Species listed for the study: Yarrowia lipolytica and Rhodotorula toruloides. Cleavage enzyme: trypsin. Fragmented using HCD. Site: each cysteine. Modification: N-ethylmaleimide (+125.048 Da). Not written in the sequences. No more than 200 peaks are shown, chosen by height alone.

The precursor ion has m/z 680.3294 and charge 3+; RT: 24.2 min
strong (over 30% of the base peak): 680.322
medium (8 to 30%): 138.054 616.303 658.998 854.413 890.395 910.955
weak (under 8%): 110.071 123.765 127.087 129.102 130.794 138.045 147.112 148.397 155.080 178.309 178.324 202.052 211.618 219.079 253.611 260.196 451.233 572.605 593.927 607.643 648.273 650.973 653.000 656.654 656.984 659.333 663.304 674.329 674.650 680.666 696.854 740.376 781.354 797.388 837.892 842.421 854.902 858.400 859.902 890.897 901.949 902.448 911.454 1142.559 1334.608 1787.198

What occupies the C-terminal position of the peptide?
Lysine (K).

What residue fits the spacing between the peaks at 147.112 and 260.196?
The gap equals 113.084 and corresponds to leucine or isoleucine (L/I), which has a residue mass of 113.084.

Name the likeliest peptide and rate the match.
AM[Oxidation]LNNSHIYHQTTHDLK (99%)

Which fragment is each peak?
147.112 y(1), 260.196 y(2), 842.421 y(7), 1142.559 y(9), 696.854 y(11)(2+), 740.376 y(12)(2+), 797.388 y(13)(2+), 854.413 y(14)(2+), 910.955 y(15)(2+), 656.654 y(16)(3+), 219.079 b(2), 663.304 b(11)(2+), 890.395 b(15)(2+), 129.102 y(1)-H2O, 901.949 y(15)-H2O(2+), 155.080 b(2)-CH4SO, 658.998 parent-CH4SO(3+), 674.329 parent-H2O(3+), 674.650 parent-NH3(3+), 110.071 immonium H, 656.984 y(16)(3+) 13C, 659.333 parent-CH4SO(3+) 13C, 890.897 b(15)(2+) 13C, 902.448 y(15)-H2O(2+) 13C, 911.454 y(15)(2+) 13C